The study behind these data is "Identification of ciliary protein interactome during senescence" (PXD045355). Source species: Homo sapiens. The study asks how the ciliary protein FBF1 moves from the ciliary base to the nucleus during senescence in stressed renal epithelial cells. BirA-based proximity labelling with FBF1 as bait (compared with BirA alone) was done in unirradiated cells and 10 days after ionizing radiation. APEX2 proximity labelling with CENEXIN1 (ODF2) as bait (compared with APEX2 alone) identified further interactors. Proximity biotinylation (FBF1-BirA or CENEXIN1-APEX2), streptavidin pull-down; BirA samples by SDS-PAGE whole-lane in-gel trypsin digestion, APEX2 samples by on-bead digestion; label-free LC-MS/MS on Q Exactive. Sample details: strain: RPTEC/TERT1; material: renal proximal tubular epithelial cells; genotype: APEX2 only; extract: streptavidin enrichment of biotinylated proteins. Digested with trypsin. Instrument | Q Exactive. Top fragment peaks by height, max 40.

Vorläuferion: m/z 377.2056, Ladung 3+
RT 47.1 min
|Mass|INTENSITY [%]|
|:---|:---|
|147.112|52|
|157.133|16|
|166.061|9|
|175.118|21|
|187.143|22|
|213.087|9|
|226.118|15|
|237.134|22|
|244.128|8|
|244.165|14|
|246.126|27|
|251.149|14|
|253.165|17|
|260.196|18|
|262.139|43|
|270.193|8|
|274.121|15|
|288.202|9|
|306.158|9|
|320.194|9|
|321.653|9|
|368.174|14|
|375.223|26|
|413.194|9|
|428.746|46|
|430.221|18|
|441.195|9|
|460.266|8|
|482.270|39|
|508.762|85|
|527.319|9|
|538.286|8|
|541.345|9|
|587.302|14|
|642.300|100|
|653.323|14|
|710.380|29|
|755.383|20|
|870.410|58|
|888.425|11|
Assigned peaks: 508.762 is y8^2+ | 147.112 is y1 | 428.746 is y7^2+ | 262.139 is y2 | 482.270 is internal-LRPD | 246.126 is a2 | 375.223 is y3 | 755.383 is b6 | 430.221 is internal-C[+57.0215]LR | 274.121 is b2 | 587.302 is y5 | 441.195 is internal-PDID | 244.128 is y2-H2O
Best hit: LC[+57.0215]LRPDIDK 99%
Calculated monoisotopic mass: 1128.5961 Da
Precursor mass error: -1.0 ppm
Matched intensity: 45%
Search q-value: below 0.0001
Organism: Homo sapiens
Neutral mass: 1128.595 Da